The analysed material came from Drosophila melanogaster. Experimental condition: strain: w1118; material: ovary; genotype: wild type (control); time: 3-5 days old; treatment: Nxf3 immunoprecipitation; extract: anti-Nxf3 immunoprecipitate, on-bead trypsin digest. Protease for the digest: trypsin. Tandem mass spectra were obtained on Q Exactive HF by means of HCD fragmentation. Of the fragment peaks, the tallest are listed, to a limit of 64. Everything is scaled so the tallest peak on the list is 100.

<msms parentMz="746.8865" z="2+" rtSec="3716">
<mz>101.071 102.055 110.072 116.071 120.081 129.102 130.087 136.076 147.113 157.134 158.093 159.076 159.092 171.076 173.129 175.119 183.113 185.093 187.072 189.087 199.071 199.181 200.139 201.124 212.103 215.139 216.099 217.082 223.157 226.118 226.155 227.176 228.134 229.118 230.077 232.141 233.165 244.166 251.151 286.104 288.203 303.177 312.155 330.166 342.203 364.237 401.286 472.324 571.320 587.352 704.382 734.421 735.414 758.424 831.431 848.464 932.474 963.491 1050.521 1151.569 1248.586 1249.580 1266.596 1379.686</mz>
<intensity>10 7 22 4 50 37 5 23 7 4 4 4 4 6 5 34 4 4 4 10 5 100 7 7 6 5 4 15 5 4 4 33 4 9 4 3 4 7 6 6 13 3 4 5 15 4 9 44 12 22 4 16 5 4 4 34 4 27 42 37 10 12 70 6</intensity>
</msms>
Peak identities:
mz,ion
175.12,y1 +R
288.20,y2 +L
401.29,y3 +L
472.32,y4 +A
587.35,y5 +D
734.42,y6 +F
848.46,y7 +N
963.49,y8 +D
1050.52,y9 +S
1151.57,y10 +T
1266.60,y11 +D
1379.69,y12 +L
227.18,b2 +LL
342.20,b3 +D
158.09,y1-NH3
831.43,y7-NH3
1248.59,y11-H2O
1249.58,y11-NH3
199.18,a2
159.08,int. DA-CO
171.08,int. TS-H2O
187.07,int. DA
189.09,int. TS
199.07,int. DT-H2O
201.12,int. LD-CO
217.08,int. DT
229.12,int. LD
230.08,int. DN
312.16,int. LDT-H2O
330.17,int. LDT
120.08,imm(F)
Putative peptide: LLDTSDNFDALLR (confidence 0.99)
Modified residues: none; Formula: C65H105N17O23; Backbone bonds with an ion: 12 of 12; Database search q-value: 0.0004; Order not fixed by the main ion series: none